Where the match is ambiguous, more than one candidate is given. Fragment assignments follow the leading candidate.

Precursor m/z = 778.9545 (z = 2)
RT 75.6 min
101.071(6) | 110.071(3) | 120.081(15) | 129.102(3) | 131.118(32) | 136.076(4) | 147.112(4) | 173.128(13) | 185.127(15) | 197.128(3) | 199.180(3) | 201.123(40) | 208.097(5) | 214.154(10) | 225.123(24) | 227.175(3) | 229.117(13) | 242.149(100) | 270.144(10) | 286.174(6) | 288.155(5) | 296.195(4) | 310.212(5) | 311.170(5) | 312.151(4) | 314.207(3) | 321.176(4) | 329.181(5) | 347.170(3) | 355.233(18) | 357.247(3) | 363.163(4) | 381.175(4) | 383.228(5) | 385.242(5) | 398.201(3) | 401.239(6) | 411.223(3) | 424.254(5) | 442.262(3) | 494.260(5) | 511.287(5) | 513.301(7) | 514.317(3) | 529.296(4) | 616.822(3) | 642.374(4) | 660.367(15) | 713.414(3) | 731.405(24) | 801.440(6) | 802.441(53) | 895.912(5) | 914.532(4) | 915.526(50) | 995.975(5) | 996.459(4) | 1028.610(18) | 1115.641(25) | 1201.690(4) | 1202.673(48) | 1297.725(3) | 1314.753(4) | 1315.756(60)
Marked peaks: 185.127 -> y1 +R(+10.01), 286.174 -> y2 +T, 385.242 -> y3 +V, 513.301 -> y4 +Q, 660.367 -> y5 +F, 731.405 -> y6 +A, 802.441 -> y7 +A, 915.526 -> y8 +I, 1028.610 -> y9 +L, 1115.641 -> y10 +S, 1202.673 -> y11 +S, 1315.756 -> y12 +L, 242.149 -> b2 +IQ, 355.233 -> b3 +L, 442.262 -> b4 +S, 529.296 -> b5 +S, 642.374 -> b6 +L, 225.123 -> b2-NH3, 424.254 -> b4-H2O, 511.287 -> b5-H2O, 214.154 -> a2, 173.128 -> LS-CO internal, 199.180 -> LI-CO internal, 201.123 -> LS internal, 227.175 -> LI internal, 270.144 -> LSS-H2O internal, 288.155 -> LSS internal, 296.195 -> SLI-H2O internal, 311.170 -> QLS-H2O internal, 314.207 -> SLI internal, 329.181 -> QLS internal, 347.170 -> AFQ internal, 401.239 -> LSSL internal, 101.071 -> Q immonium, 120.081 -> F immonium
What it could be:
#1 IQLSSLIAAFQVTR(+10.01), probability 99%
Mods: a heavy SILAC label on R14
Chemical formula: C64[13C]6H119N15[15N]4O20
Precursor mass error: -1.1 ppm
Intensity explained: 80%
Organism: Homo sapiens
Residues the ladder does not order: I1-Q2

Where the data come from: Sample from Homo sapiens. Conditions of this sample: strain: HEK293T; material: nuclear extract pull-down; extract: mononucleosome pull-down, in-gel digest; bait: H2AK119ub1 mononucleosome and unmodified H2A mononucleosome mixed. Cleaved with trypsin. Instrument: Q Exactive; fragmentation: HCD.